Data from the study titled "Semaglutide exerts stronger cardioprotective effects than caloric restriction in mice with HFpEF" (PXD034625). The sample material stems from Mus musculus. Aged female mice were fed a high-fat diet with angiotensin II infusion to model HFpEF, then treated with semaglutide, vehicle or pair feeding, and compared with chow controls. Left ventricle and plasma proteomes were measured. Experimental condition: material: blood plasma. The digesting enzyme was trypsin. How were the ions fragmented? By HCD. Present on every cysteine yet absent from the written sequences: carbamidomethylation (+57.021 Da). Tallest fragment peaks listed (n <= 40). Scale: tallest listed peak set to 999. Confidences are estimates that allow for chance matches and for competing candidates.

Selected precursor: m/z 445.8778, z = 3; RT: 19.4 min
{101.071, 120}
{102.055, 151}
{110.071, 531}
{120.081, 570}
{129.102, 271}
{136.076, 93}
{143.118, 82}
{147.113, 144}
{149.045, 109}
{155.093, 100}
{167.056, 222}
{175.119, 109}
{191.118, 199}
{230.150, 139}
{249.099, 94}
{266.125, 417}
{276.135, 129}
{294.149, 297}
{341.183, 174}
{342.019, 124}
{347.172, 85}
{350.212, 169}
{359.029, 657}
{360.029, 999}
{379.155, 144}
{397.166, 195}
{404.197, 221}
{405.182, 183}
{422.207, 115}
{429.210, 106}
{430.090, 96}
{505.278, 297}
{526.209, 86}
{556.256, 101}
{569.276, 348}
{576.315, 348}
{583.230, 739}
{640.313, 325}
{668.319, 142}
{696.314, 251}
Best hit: HQMEGLAFQM(ox)K
Est. probability: 99%
Runners-up: none found
PTMs: oxidation on M10; Chemical formula: C57H90N16O17S2; Monoisotopic mass: 1334.6111 Da; Mass error: +0.3 ppm; Bonds covered: 9 of 10; Source protein: Apolipoprotein A-IV (Apoa4, P06728); Peptide ends: one end was not made by the enzyme; Order not fixed by the main ion series: H1-Q2
Fragment annotation: 147.113 -> y(1), 294.149 -> y(2), 422.207 -> y(3), 569.276 -> y(4), 640.313 -> y(5), 266.125 -> b(2), 397.166 -> b(3), 526.209 -> b(4), 583.230 -> b(5), 696.314 -> b(6), 129.102 -> y(1)-H2O, 230.150 -> y(2)-CH4SO, 404.197 -> y(3)-H2O, 405.182 -> y(3)-NH3, 505.278 -> y(4)-CH4SO, 576.315 -> y(5)-CH4SO, 249.099 -> b(2)-NH3, 379.155 -> b(3)-H2O, 668.319 -> a(6), 276.135 -> internal FQ, 347.172 -> internal AFQ, 101.071 -> Imm-Q, 102.055 -> Imm-E, 110.071 -> Imm-H, 120.081 -> Imm-F